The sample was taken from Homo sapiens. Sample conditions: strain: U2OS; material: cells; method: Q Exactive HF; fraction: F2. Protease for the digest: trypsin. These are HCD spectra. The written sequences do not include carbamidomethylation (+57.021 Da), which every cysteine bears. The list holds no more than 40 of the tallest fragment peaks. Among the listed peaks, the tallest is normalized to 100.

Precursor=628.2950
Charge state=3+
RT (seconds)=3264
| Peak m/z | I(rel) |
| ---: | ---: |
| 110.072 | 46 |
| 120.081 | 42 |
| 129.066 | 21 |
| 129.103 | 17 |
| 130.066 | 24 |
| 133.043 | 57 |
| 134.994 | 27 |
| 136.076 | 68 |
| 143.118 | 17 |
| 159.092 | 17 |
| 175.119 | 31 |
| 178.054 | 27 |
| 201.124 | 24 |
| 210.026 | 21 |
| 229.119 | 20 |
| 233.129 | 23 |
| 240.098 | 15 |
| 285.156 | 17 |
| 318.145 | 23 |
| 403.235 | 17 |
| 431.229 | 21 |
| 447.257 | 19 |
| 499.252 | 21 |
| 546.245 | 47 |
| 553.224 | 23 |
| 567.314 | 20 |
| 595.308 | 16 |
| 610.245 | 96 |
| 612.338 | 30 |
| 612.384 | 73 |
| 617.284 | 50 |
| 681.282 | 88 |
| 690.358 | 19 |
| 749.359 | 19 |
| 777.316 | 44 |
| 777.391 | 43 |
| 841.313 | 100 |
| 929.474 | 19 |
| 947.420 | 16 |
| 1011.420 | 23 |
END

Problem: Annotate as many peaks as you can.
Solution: 175.119: y1, 553.224: y4, 610.245: y5, 681.282: y6, 841.313: y7, 1011.420: y9, 229.119: b2, 499.252: b5, 612.338: b6, 929.474: b9, 546.245: y5-CH4SO, 617.284: y6-CH4SO, 777.316: y7-CH4SO, 947.420: y9-CH4SO, 595.308: b6-NH3, 201.124: a2, 129.066: internal-AG, 285.156: internal-NGL, 318.145: internal-PYG, 431.229: internal-GLPY, 133.043: immonium C(cam), 136.076: immonium Y

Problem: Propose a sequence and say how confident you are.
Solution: LDVNGLPYGLCAGCM[Oxidation]AR
Estimated confidence: 99%

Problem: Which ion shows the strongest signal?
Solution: m/z 841.313 is y7: the last 7 residues (CAGCMAR), charge 1+.

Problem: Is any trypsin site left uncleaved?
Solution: No.

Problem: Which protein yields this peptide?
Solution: Zinc finger protein 423 (ZNF423, Q2M1K9), residues 1082 to 1098.

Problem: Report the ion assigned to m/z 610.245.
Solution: Assignment for m/z 610.245: y5, i.e. the last 5 residues (GCMAR), charge 1+.